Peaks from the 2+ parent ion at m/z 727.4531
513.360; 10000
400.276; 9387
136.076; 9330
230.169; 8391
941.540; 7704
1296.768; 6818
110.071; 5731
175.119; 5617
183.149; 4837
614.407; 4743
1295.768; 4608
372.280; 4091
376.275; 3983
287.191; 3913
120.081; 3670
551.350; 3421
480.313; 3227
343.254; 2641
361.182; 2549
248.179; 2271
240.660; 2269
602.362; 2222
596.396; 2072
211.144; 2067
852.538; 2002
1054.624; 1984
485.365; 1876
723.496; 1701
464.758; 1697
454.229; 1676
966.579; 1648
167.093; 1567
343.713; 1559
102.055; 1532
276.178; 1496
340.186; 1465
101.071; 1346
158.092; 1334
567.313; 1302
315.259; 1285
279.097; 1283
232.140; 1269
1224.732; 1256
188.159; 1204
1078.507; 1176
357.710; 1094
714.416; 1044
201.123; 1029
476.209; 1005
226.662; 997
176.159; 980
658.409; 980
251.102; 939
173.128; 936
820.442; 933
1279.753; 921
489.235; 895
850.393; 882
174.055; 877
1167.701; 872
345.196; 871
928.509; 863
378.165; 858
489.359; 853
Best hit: [+229.1629]-GIIPLENLSIR (confidence 0.99)
PTMs: a TMT 6/10/11-plex tag on the N-terminus; Elemental formula: C63[13C]4H117N16[15N]O18; Precursor mass error: +3.4 ppm; Intensity explained: 42%; Cleavages seen: 7 of 10
Annotated peaks:
513.360; 10000 b3
400.276; 9387 b2
136.076; 9330 n/a
230.169; 8391 tag ion
941.540; 7704 y8
1296.768; 6818 n/a
110.071; 5731 n/a
175.119; 5617 y1
183.149; 4837 n/a
614.407; 4743 n/a
1295.768; 4608 n/a
372.280; 4091 a2
376.275; 3983 n/a
287.191; 3913 b1
120.081; 3670 n/a
551.350; 3421 n/a
480.313; 3227 n/a
343.254; 2641 n/a
361.182; 2549 n/a
248.179; 2271 n/a
240.660; 2269 n/a
602.362; 2222 y5
596.396; 2072 n/a
211.144; 2067 n/a
852.538; 2002 b6
1054.624; 1984 y9
485.365; 1876 a3
723.496; 1701 b5
464.758; 1697 n/a
454.229; 1676 internal PLEN
966.579; 1648 b7
167.093; 1567 n/a
343.713; 1559 n/a
102.055; 1532 immonium E
276.178; 1496 n/a
340.186; 1465 internal PLE
101.071; 1346 n/a
158.092; 1334 y1-NH3
567.313; 1302 internal PLENL
315.259; 1285 n/a
279.097; 1283 n/a
232.140; 1269 n/a
1224.732; 1256 n/a
188.159; 1204 n/a
1078.507; 1176 n/a
357.710; 1094 n/a
714.416; 1044 n/a
201.123; 1029 n/a
476.209; 1005 n/a
226.662; 997 n/a
176.159; 980 n/a
658.409; 980 n/a
251.102; 939 n/a
173.128; 936 n/a
820.442; 933 n/a
1279.753; 921 n/a
489.235; 895 n/a
850.393; 882 n/a
174.055; 877 n/a
1167.701; 872 y10
345.196; 871 n/a
928.509; 863 n/a
378.165; 858 n/a
489.359; 853 n/a

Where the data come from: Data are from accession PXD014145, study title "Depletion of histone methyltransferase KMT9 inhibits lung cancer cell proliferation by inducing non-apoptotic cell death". Material from Homo sapiens was analysed. Cells lysed in RapiGest/HEPES, reduced (DTT), alkylated (iodoacetamide), two-step trypsin digestion, iST desalting, TMT-10plex labelling, high-pH reversed-phase fractionation; nanoLC C18 on Q Exactive Plus, DDA top-10. Sample details: strain: A549; material: cells; time: 3 days after transfection; medium: DMEM with 10% fetal calf serum; mixed conditions: siControl and siKMT9alpha knock-down, 4 replicates each. The proteins underwent trypsin digestion. These are HCD spectra.